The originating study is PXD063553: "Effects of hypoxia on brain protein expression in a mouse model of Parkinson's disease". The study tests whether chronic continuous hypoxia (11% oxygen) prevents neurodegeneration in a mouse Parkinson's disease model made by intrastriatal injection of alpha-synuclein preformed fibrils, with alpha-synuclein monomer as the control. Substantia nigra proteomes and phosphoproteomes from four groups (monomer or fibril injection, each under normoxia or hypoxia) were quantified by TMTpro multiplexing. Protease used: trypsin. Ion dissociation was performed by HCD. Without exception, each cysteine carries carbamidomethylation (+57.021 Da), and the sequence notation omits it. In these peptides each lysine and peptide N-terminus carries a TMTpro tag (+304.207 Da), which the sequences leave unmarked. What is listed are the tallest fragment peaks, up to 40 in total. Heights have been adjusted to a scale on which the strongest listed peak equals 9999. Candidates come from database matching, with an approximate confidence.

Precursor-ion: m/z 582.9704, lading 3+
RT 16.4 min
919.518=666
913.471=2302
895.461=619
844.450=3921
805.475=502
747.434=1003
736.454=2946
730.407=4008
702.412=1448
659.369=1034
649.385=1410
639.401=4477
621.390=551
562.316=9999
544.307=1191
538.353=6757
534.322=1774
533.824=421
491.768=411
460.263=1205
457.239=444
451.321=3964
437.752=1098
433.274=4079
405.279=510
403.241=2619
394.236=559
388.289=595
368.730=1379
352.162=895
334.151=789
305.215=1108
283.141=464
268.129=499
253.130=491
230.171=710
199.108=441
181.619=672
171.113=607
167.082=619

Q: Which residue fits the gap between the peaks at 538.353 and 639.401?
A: Observed 101.048, residue mass 101.048, matched to threonine (T).

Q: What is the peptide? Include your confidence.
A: QEPANS[Phospho]PTSK (prob. 0.99)

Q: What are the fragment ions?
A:
- b2, 562.32
- y2, 538.35
- y3, 639.40
- b1, 433.27
- b4, 730.41
- y1, 451.32
- b5, 844.45
- y4, 736.45
- y5-H3PO4^2+, 403.24
- b6-H3PO4, 913.47
- a2, 534.32
- a4, 702.41
- y4^2+, 368.73
- y6-H3PO4^2+, 460.26
- b2-H2O, 544.31
- tag ion, 305.22
- b3, 659.37
- y6-H3PO4, 919.52
- int(PT-CO), 171.11
- y3-H2O, 621.39
- a1, 405.28
- y5-H3PO4, 805.48
- int(PAN), 283.14
- int(PT), 199.11

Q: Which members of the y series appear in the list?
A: y1, y2, y3 and y4.

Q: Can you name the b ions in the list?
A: b1, b2, b3, b4 and b5.

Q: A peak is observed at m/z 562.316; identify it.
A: It is b2 at m/z 562.316: the first 2 residues (QE), charge 1+.

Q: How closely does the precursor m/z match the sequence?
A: The calculated value is m/z 582.9688, and the resulting error is +2.7 ppm.